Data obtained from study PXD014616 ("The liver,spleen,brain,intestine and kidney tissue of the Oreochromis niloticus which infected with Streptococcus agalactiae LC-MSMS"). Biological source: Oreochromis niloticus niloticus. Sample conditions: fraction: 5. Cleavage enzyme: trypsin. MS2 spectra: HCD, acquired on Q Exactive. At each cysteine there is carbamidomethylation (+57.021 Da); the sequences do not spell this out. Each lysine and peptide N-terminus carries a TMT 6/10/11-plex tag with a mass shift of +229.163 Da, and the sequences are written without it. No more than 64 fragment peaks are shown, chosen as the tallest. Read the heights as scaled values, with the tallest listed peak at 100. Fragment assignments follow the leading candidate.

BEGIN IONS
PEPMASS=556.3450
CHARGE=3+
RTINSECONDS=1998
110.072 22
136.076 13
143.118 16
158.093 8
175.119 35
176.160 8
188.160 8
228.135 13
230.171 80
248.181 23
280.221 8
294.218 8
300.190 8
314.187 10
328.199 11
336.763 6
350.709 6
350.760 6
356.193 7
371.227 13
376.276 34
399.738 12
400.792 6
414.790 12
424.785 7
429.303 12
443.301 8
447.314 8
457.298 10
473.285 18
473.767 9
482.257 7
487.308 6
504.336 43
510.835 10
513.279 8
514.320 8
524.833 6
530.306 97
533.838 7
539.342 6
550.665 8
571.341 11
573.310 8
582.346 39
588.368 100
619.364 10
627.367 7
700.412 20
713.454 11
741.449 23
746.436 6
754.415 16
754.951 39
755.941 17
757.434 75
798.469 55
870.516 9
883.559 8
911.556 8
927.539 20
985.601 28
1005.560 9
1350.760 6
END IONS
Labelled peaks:
376.276 → y1
504.336 → y2
619.364 → y3
294.218 → b1^2
350.760 → b2^2
414.790 → b3^2
443.301 → b4^2
524.833 → b5^2
582.346 → b6^2
487.308 → y2-NH3
550.665 → precursor-NH3^3
136.076 → imm(Y)
230.171 → whole tag
Possible sequences: {"KLQGYN[+0.9840]QK": "99%"}
Mods: deamidation on N6 | Monoisotopic mass: 1666.0022 Da | Precursor mass error: +6.5 ppm | Intensity explained: 23% | Bonds covered: 7 of 7 | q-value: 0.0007 | Protein match: Glutathione S-transferase rho (A0A669DX73) | Position in protein: 27-34 | Neutral mass: 1666.013 Da | Residues whose order the peaks leave open: none